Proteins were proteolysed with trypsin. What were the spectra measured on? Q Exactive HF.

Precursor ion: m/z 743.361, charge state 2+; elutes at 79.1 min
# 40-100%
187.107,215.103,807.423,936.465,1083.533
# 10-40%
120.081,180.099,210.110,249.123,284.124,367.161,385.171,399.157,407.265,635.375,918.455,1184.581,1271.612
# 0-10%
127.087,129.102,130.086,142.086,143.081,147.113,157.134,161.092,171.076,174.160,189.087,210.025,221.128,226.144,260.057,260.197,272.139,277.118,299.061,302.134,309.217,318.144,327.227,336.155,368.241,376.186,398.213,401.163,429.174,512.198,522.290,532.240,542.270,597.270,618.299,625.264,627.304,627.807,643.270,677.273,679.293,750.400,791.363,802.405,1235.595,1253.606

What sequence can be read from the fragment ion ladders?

The neutral mass calculated from the precursor m/z 743.361 and charge 2+ is 1484.707 Da.

y ions read from the C-terminal end; the starting point is water plus a proton (19.018):
y1 147.113: +128.095 = K
y2 260.197: +113.084 = L/I
y3 407.265: +147.068 = F
y4 522.290: +115.025 = D
y5 635.375: +113.085 = L/I
y6 750.400: +115.025 = D
y7 807.423: +57.023 = G
y8 936.465: +129.042 = E
y9 1083.533: +147.068 = F
y10 1184.581: +101.048 = T
y11 1271.612: +87.031 = S
Step from the final y ion to the whole peptide (MH+): 214.10 = tentatively D + V, order unknown

Beginning at a proton (1.007), read the b ions from the N-terminus:
b2 215.103: +214.096 = tentatively D + V, order unknown
b3 302.134: +87.031 = S
b(n) 679.293: +377.159 = a gap (residues unknown)

Result: [gap 214.096]STFEGDLDFLK, incomplete where a mass is shown. Any L could be I.

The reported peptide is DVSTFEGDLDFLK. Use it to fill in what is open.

The gap of 214.096 is DV, calculated 214.095.
Its calculated mass is 1484.703 Da, and the precursor gives 1484.707.

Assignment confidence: 99%
Peaks accounted for: imm F 120.081; y(1)-H2O 129.102; y(1)-NH3 130.086; y(1) 147.113; ST-CO internal 161.092; ST-H2O internal 171.076; a(2) 187.107; ST internal 189.087; b(2) 215.103; TF-CO internal 221.128; TF internal 249.123; y(2) 260.197; FE internal 277.118; b(3)-H2O 284.124; b(3) 302.134; STF-H2O internal 318.144; STF internal 336.155; LDF internal 376.186; b(4)-H2O 385.171; GDLD internal 401.163; y(3) 407.265; y(4) 522.290; b(5)-H2O 532.240; y(9)++ 542.270; y(11)-H2O++ 627.304; y(11)-H2O++ iso1 627.807; y(5) 635.375; b(6) 679.293; y(6) 750.400; y(7) 807.423; y(8)-H2O 918.455; y(8) 936.465; y(9) 1083.533; y(10) 1184.581; y(11)-H2O 1253.606; y(11) 1271.612